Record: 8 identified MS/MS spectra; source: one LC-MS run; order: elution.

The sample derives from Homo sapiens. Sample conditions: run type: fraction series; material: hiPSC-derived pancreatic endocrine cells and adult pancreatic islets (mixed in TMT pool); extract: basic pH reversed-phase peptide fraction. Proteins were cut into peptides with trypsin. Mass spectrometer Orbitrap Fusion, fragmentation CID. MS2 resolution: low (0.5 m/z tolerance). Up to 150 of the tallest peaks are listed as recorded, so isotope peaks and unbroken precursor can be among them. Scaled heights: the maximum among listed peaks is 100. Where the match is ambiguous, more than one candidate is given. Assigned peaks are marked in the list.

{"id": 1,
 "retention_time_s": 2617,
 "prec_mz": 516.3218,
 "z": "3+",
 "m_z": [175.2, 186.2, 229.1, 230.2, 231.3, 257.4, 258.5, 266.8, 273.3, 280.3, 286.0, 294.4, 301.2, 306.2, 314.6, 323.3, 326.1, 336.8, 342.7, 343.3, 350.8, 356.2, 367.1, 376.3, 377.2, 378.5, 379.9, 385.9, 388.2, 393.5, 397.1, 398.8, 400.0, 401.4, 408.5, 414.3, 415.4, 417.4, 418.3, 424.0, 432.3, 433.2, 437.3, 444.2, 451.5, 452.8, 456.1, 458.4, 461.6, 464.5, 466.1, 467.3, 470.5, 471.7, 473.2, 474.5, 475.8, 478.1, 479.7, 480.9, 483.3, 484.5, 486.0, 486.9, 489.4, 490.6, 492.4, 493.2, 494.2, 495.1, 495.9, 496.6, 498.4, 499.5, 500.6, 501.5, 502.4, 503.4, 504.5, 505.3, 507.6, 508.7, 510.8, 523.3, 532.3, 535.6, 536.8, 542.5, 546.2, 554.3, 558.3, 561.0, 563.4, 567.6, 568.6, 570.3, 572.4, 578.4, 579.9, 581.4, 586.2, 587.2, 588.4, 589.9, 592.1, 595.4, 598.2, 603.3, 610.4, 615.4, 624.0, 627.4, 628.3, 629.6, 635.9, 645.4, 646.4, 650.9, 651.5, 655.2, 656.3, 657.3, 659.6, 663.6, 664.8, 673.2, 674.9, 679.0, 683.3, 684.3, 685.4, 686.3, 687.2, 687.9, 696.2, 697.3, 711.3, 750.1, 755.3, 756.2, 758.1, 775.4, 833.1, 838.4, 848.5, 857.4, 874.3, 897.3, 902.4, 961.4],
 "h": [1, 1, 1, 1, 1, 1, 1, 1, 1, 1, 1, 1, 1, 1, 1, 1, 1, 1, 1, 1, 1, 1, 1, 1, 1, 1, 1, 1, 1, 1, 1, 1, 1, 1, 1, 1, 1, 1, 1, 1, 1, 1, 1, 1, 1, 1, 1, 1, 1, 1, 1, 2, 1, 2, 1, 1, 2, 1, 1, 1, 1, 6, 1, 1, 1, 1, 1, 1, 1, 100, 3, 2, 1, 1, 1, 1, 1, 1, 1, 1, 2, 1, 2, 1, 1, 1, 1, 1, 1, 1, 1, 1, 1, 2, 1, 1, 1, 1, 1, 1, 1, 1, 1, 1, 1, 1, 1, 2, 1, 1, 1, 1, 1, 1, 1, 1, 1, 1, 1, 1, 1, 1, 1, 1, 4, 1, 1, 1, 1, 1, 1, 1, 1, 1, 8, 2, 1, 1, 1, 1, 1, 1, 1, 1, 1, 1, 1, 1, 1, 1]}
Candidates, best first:
* (tmt)-ALGVNAM(ox)LRK(tmt)	0.90

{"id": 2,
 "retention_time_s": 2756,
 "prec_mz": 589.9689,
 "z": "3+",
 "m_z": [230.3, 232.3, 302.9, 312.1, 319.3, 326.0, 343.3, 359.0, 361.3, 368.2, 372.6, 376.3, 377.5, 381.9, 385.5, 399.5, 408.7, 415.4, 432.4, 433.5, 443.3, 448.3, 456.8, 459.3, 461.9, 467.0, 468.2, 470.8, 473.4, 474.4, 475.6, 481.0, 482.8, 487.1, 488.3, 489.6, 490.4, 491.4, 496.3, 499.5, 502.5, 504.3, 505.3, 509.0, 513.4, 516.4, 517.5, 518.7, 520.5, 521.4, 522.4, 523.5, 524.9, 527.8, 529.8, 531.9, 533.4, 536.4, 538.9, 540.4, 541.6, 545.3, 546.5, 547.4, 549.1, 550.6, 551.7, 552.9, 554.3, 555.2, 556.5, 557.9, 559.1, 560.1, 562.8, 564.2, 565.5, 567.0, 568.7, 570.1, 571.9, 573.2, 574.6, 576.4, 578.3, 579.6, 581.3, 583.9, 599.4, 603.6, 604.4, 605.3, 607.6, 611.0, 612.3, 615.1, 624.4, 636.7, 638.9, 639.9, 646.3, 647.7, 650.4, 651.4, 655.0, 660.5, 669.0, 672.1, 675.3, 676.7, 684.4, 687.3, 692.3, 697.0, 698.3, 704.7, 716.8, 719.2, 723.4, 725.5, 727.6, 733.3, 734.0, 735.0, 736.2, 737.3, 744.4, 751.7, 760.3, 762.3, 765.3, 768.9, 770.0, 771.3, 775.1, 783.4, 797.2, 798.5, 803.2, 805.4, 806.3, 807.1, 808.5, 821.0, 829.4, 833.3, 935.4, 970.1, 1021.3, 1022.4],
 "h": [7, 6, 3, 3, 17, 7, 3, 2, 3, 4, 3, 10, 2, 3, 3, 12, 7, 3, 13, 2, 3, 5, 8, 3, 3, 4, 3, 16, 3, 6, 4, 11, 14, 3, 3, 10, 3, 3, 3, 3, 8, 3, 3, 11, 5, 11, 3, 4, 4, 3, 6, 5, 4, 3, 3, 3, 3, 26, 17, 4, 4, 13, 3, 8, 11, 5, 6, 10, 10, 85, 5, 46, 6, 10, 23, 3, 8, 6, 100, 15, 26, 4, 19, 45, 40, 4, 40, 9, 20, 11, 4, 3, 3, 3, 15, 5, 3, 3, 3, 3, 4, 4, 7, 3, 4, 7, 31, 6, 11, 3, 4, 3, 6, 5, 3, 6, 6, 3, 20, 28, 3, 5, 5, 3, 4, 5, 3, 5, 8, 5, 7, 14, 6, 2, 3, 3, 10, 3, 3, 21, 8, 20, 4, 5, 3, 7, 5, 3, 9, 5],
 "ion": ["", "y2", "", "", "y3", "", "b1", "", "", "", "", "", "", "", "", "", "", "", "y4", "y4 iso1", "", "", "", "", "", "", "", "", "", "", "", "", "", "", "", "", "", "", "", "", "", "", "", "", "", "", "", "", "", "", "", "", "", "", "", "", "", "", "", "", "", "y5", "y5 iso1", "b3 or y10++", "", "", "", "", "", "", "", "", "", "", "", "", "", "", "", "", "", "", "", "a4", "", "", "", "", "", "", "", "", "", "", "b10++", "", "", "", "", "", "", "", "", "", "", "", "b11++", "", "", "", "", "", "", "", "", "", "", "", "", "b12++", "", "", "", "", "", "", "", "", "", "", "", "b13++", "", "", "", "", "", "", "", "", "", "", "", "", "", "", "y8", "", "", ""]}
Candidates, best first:
* (tmt)-IM(ox)GGASANEM(ox)LLSGR	0.90

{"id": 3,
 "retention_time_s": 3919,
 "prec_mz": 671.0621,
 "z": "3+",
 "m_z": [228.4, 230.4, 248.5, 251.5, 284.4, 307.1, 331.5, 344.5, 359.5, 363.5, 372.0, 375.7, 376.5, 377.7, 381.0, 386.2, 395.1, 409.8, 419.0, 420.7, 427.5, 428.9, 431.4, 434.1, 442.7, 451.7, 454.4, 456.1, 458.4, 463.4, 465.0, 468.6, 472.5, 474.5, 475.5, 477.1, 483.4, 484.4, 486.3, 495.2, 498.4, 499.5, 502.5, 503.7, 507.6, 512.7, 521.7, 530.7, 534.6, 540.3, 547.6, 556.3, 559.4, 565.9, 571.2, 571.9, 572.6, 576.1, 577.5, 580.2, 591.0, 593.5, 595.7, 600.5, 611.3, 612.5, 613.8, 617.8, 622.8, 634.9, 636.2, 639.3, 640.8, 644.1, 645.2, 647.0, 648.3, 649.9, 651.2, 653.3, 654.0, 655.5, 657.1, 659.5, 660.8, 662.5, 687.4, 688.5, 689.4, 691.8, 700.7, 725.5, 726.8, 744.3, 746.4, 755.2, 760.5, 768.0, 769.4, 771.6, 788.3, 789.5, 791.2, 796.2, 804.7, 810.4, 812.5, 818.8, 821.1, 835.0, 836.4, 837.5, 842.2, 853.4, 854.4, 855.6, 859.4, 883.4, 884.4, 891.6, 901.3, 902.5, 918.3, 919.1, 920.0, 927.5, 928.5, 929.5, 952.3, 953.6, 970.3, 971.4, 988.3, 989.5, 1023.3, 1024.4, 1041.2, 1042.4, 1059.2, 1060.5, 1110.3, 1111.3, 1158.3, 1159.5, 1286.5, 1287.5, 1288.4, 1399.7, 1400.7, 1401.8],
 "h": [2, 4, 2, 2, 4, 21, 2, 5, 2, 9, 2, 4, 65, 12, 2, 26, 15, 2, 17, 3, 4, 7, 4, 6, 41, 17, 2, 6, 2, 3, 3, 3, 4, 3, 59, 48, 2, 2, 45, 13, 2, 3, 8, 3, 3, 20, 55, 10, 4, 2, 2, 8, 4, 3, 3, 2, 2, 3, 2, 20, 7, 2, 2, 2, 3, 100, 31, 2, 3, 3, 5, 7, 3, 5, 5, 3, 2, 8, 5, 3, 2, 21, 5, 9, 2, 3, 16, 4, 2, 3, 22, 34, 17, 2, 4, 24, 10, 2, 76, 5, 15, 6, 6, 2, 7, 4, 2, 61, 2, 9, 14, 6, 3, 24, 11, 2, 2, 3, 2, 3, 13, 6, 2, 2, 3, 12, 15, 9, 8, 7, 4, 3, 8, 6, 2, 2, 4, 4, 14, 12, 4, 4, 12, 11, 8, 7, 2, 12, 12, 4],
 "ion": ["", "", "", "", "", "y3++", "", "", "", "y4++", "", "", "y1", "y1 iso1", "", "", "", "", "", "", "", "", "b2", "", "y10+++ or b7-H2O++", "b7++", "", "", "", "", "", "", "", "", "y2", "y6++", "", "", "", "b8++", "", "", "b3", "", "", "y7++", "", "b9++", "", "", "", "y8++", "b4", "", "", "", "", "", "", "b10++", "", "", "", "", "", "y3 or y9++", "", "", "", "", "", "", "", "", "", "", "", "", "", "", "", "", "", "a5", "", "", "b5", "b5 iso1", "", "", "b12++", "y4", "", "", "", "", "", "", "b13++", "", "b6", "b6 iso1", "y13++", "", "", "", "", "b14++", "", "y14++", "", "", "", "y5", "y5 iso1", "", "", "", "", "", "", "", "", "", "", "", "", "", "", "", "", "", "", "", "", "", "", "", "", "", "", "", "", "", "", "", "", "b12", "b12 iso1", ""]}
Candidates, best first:
* (tmt)-NSAGQTLSAVQLHVK(tmt)	0.99

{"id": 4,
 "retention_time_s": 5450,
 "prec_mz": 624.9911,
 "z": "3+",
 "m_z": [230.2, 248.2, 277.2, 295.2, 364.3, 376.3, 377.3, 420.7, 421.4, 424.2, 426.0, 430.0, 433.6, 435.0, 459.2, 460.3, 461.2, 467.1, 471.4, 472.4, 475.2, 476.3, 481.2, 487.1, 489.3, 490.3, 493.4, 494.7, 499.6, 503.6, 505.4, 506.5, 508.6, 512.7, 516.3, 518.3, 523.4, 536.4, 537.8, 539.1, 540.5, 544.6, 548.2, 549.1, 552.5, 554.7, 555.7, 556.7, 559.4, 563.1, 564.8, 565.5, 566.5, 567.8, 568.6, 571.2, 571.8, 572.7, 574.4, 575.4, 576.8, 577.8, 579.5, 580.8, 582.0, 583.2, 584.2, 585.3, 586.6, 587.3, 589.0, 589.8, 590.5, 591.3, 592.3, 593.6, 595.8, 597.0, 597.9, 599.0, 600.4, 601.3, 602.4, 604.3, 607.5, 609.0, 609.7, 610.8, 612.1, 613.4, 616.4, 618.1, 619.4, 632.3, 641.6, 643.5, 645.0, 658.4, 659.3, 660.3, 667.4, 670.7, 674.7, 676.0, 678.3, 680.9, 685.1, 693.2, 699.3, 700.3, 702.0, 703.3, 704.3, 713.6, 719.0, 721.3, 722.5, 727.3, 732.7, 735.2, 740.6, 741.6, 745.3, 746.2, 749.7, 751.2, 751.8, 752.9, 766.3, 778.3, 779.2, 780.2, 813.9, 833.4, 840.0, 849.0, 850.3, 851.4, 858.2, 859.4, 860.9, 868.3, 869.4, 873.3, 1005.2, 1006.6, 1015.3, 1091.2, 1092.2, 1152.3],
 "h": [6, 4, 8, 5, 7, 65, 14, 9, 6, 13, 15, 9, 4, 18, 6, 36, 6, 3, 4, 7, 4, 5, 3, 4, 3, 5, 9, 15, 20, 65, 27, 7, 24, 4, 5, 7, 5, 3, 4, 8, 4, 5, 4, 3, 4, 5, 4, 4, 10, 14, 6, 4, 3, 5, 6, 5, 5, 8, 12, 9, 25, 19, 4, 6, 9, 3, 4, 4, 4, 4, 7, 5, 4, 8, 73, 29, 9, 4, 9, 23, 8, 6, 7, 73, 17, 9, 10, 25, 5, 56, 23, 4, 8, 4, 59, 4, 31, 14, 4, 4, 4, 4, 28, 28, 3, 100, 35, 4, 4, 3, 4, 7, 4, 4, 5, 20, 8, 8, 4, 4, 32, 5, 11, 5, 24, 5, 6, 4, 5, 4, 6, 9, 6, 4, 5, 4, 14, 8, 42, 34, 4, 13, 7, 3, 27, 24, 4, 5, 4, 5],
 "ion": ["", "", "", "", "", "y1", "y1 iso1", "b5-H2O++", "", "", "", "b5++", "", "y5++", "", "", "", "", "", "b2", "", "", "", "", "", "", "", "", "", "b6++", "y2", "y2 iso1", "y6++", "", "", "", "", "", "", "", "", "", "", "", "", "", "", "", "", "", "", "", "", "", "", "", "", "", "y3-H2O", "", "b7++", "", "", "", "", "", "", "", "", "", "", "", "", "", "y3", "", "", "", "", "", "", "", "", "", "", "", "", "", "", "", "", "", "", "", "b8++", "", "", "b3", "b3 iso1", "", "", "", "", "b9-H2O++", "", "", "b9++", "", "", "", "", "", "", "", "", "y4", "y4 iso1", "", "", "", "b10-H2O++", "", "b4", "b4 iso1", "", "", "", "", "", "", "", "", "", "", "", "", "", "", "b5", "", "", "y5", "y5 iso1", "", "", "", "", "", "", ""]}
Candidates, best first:
* (tmt)-QNWSIM(ox)FESEK(tmt)	0.99

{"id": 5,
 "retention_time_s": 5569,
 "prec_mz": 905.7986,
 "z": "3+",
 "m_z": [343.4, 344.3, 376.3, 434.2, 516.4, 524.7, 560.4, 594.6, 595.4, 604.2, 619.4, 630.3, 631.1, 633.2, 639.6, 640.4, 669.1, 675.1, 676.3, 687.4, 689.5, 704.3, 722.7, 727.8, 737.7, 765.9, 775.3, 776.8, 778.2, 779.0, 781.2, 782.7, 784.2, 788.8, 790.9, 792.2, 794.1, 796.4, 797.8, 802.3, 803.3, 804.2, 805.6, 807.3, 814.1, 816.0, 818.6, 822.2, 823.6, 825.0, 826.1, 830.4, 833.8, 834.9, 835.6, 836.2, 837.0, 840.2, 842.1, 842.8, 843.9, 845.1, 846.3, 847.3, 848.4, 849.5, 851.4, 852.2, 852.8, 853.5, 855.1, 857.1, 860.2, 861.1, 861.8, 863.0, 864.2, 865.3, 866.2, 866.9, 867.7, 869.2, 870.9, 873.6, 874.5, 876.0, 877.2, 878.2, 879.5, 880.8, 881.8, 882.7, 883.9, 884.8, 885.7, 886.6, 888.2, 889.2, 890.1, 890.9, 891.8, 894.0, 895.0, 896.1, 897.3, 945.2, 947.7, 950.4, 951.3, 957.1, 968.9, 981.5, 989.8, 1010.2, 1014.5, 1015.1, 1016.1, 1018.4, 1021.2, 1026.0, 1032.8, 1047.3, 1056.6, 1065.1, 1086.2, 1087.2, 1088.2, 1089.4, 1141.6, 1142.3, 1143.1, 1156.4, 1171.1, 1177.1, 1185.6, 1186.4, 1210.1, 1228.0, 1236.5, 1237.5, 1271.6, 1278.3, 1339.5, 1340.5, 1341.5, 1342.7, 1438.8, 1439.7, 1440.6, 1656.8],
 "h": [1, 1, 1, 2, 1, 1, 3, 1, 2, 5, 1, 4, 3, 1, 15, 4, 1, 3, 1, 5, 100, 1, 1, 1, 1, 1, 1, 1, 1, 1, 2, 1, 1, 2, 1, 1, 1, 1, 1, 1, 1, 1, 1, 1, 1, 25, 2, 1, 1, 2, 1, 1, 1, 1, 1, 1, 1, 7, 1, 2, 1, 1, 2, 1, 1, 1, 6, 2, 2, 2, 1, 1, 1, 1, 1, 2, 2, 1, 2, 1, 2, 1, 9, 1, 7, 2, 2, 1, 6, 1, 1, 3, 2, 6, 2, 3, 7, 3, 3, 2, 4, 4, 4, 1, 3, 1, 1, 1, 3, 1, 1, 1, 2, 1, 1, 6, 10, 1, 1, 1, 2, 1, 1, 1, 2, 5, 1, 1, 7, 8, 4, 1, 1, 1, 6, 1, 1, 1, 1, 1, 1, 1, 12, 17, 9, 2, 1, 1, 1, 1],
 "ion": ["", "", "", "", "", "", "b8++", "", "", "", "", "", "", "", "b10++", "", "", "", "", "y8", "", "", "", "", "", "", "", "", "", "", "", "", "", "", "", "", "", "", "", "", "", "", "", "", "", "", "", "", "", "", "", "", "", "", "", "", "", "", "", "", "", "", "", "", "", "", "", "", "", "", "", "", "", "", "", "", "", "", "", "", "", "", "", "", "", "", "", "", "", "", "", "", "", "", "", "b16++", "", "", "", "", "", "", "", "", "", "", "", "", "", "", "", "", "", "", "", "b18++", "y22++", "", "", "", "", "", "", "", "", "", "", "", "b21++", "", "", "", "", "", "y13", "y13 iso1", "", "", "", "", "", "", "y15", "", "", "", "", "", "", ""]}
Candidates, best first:
* (tmt)-RIADYEAASAVPGVAAEQPGVSPSGS	0.99

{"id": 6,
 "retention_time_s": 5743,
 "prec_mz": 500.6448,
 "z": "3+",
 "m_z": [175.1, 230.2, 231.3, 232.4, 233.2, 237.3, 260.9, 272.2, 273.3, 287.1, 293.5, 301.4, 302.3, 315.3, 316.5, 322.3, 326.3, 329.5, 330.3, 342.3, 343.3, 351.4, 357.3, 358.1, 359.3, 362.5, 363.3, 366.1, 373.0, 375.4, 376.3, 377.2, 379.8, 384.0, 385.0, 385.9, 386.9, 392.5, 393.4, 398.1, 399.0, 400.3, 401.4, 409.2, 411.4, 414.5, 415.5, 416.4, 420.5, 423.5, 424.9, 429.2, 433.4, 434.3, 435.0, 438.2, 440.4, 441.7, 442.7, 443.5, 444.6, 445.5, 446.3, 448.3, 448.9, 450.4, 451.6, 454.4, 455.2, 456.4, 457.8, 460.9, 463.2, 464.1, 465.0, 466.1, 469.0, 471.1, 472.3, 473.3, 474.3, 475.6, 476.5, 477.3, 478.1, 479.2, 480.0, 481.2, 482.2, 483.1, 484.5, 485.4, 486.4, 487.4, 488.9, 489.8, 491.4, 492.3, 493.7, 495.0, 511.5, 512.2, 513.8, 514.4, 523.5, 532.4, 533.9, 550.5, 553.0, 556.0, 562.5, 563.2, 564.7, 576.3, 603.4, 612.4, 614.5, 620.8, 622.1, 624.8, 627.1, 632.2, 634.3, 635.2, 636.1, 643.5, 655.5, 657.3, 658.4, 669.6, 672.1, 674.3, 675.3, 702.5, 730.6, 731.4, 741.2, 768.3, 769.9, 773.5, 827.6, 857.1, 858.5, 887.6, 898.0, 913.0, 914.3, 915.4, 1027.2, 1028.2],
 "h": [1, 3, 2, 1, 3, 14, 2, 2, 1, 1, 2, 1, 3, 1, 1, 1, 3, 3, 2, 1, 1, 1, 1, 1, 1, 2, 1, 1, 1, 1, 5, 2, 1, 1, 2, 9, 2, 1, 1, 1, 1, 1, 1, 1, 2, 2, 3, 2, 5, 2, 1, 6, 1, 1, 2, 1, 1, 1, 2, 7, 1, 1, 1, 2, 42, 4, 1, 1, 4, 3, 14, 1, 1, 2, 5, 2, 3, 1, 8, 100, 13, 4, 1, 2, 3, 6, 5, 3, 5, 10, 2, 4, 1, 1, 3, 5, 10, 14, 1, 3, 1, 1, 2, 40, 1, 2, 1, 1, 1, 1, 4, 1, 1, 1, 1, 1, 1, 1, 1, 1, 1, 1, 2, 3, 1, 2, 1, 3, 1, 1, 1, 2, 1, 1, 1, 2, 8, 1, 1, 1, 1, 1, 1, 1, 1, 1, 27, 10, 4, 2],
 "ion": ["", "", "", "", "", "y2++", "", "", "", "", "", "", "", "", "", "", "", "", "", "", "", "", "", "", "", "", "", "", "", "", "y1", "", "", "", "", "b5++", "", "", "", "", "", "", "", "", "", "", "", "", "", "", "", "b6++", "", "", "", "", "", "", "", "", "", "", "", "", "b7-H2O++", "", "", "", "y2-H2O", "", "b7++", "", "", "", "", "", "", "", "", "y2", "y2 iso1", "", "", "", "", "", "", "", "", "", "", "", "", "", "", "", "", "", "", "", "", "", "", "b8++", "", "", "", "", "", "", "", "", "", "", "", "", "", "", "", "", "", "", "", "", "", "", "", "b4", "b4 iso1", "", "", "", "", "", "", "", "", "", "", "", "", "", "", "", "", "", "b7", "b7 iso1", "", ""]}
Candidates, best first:
* (tmt)-LANELSGLPK(tmt)	0.99

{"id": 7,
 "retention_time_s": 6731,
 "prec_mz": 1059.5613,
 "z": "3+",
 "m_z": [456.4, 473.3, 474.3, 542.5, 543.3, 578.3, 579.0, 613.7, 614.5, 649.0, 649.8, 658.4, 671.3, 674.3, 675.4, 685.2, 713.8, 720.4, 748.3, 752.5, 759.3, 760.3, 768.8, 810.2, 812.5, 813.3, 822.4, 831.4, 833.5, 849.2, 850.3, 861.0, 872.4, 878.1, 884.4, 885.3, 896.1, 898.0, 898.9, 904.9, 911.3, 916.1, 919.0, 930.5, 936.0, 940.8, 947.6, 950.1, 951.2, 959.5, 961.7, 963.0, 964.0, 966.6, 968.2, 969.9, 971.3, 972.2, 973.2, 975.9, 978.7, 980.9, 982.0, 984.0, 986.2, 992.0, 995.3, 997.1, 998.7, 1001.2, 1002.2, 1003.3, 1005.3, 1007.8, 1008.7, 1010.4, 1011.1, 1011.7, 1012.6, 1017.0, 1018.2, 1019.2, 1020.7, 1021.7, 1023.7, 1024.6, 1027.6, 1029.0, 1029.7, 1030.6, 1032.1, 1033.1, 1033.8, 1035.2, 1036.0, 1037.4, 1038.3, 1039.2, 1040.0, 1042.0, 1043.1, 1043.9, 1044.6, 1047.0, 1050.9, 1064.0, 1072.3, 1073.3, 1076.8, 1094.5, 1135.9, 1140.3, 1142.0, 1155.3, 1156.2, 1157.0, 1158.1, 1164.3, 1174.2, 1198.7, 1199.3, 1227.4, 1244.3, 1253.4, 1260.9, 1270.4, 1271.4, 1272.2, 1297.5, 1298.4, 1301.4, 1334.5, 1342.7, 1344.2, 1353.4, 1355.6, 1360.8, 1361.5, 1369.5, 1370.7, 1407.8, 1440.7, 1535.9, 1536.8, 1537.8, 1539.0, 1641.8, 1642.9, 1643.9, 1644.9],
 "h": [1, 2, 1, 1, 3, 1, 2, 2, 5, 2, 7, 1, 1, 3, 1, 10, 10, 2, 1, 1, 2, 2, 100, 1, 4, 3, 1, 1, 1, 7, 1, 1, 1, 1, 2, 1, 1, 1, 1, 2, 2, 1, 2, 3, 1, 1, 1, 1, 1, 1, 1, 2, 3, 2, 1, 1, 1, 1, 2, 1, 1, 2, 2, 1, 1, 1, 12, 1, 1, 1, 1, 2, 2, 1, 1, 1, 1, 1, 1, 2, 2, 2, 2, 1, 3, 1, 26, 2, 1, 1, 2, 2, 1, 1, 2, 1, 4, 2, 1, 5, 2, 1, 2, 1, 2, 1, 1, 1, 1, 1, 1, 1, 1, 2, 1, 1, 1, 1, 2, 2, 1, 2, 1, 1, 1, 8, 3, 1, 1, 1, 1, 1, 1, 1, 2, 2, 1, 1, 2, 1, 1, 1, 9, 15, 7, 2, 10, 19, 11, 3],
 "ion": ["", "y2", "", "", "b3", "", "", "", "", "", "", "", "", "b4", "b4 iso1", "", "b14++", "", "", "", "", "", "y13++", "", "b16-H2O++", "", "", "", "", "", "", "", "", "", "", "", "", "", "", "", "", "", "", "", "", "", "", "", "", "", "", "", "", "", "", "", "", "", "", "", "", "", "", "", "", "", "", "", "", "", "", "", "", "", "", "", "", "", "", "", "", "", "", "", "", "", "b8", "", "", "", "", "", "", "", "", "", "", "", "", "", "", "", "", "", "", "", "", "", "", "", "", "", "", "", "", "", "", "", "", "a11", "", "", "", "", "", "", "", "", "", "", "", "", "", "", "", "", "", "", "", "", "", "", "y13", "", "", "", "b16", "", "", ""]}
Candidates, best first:
* (tmt)-LLSMPGAQGAAAAGSEPPPATTSPEGQPK(tmt)	0.90

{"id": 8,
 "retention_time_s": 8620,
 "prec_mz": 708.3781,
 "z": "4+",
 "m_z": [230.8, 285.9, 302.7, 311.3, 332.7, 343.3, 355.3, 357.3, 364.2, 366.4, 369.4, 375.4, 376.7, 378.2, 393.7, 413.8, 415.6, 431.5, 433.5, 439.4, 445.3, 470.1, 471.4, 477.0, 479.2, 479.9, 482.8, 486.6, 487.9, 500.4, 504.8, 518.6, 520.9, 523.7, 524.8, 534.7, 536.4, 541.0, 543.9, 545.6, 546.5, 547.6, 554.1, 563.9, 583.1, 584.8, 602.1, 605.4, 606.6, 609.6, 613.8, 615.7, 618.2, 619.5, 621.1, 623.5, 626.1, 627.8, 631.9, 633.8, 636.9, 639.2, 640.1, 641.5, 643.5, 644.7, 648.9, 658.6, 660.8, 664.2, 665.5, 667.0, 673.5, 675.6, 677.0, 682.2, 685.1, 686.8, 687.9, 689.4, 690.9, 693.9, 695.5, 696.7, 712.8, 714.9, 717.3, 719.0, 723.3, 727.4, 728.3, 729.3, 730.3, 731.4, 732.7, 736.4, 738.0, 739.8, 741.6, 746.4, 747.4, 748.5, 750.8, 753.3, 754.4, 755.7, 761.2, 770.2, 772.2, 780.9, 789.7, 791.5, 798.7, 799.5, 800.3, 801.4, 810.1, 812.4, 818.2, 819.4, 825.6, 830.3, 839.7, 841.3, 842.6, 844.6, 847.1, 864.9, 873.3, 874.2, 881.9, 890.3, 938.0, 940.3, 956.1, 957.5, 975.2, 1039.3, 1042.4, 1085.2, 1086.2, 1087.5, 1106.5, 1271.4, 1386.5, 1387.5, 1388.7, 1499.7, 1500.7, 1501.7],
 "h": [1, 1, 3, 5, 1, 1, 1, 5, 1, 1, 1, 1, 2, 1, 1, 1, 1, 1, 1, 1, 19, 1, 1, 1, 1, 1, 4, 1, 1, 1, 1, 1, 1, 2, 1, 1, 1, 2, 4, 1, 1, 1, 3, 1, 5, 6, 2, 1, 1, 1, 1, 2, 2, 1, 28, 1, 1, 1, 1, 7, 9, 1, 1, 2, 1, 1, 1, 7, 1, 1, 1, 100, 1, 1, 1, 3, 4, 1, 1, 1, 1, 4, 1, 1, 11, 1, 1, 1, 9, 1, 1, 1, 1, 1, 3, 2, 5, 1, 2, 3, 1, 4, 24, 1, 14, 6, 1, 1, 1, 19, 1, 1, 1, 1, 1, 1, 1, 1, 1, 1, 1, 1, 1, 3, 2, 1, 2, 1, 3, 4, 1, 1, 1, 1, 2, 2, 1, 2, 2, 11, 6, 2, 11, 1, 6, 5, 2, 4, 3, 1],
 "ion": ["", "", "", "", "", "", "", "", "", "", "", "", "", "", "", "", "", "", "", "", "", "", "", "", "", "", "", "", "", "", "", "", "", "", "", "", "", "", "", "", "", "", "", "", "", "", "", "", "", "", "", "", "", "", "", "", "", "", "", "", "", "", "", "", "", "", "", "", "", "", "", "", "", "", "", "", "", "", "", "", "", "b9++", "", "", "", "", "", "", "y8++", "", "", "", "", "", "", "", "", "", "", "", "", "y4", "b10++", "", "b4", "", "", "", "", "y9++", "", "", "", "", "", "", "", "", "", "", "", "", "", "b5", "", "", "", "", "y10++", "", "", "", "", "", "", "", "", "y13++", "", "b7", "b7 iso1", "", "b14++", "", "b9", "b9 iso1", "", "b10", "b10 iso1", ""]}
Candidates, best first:
* (tmt)-YM(ox)TISDEWDIPEK(tmt)QPFK(tmt)	0.99